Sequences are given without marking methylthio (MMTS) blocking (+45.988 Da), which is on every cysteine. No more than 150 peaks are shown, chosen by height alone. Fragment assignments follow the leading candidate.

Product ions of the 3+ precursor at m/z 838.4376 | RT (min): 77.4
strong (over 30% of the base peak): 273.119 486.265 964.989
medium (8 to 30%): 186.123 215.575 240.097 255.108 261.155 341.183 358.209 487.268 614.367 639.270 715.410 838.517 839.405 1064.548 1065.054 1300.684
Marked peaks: y2 +NK = 261.155 | y4 +PQ = 486.265 | y5 +K = 614.367 | y6 +T = 715.410 | y6^2+ = 358.209 | y19^2+ = 1064.548 | b3 +ASN = 273.119 | b3-18 = 255.108 | y4 isotope = 487.268 | y19^2+ isotope = 1065.054
Leading candidate: ASNISLGSVEQQQQQSITKPQNK - 0.90
Modified residues: none | Elemental formula: C104H177N33O39 | Calculated monoisotopic mass: 2512.2881 Da | Error: +1.1 ppm | Matched intensity: 68% | Cleavages seen: 6 of 22 | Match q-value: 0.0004 | Measured neutral mass: 2512.291 Da | Residues whose order the peaks leave open: A1-N3, S5-I17, P20-Q21, N22-K23

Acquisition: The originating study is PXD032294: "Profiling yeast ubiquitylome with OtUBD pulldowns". The sample is from Saccharomyces cerevisiae. The sample: material: whole cell lysate, affinity pulldown eluate; medium: YPD; time: mid-exponential phase. The sample was digested using trypsin. Spectra from Q Exactive.